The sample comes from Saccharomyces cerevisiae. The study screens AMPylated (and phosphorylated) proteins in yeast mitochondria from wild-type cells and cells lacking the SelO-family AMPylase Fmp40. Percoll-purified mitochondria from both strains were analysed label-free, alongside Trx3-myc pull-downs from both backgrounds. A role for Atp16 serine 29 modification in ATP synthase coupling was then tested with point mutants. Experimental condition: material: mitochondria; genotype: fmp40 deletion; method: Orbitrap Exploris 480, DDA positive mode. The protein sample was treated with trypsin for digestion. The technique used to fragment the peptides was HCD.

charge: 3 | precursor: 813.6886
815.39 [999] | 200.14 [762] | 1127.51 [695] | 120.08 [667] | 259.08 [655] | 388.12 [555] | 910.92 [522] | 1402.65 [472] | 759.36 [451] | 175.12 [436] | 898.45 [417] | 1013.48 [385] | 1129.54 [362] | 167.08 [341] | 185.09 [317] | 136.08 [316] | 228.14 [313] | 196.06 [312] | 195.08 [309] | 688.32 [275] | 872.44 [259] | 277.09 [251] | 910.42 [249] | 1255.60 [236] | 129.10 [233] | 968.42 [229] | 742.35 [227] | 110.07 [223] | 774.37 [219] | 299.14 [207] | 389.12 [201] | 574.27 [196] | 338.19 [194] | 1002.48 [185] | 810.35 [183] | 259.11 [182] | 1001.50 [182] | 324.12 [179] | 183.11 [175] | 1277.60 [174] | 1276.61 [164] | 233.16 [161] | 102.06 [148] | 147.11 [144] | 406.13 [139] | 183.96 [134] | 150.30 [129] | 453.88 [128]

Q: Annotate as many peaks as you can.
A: 175.12 (y1), 574.27 (y4), 688.32 (y5), 759.36 (y6), 872.44 (y7), 1129.54 (y9), 1276.61 (y10), 910.42 (y15^2), 277.09 (b2), 406.13 (b3), 259.08 (b2-H2O), 388.12 (b3-H2O), 102.06 (a1), 299.14 (int PSN), 110.07 (Imm-H), 120.08 (Imm-F), 910.92 (y15^2 M+1), 1277.60 (y10 M+1)

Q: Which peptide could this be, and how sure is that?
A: EM[Oxidation]EVDPSNMNFQELANHFDR
Est. probability: 99%

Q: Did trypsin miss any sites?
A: No site was missed.

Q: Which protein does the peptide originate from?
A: Large ribosomal subunit protein mL53 (MRPL44, P19956), residues 65 to 84.

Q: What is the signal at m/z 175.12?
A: At m/z 175.12 the ion is y1, which denotes the last residue (R), charge 1+.